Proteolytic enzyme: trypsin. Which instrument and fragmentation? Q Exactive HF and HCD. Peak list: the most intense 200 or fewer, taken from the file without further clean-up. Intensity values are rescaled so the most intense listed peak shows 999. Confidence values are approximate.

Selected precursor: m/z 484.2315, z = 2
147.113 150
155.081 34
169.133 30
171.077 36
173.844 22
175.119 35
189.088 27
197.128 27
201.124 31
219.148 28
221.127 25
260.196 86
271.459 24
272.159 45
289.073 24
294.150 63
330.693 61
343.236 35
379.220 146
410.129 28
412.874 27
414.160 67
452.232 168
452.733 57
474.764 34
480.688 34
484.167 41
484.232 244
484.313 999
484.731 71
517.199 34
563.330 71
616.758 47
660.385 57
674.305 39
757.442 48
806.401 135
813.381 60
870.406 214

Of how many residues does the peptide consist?
Residue count: 9.

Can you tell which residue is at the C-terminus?
Lysine, symbol K.

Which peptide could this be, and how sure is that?
PGGSDFLM(ox)K (confidence 0.99)

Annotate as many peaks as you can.
y1+ 147.113
y2+ 294.150
y7+ 813.381
y8+ 870.406
b2+ 155.081
b5+ 414.160
b7+ 674.305
y3-CH4SO+ 343.236
y8-CH4SO+ 806.401
precursor-CH4SO++ 452.232
precursor++ 484.232
precursor-CH4SO++ isotope 452.733
precursor++ isotope 484.731

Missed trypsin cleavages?
Missed cleavages: none.

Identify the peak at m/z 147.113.
m/z 147.113 is assigned as y1+, that is, the last residue (K), charge 1+.

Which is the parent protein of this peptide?
Alpha-endosulfine (ENSA, O43768), residues 48 to 56.

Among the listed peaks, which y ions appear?
y1, y2, y7 and y8.